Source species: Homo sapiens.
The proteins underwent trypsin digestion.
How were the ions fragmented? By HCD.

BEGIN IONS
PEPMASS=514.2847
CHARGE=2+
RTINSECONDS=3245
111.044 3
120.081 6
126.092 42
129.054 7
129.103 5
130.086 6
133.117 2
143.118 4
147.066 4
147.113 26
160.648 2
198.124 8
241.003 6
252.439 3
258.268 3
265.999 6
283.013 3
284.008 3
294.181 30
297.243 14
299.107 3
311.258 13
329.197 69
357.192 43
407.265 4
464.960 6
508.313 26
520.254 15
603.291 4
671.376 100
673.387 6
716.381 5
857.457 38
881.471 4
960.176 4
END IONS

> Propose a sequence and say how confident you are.
(ac)-KWYTIFK [secure]

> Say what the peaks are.
147.11 is y1 | 294.18 is y2 | 407.27 is y3 | 508.31 is y4 | 671.38 is y5 | 857.46 is y6 | 357.19 is b2 | 520.25 is b3 | 129.10 is y1-H2O | 130.09 is y1-NH3 | 603.29 is b4-H2O | 716.38 is b5-H2O | 143.12 is a1 | 329.20 is a2 | 120.08 is imm. F

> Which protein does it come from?
Ubiquitin-like protein 5 (UBL5, Q9BZL1), residues 46 to 52.

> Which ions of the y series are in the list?
y1, y2, y3, y4, y5 and y6.

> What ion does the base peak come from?
m/z 671.376 is y5: the last 5 residues (YTIFK), charge 1+.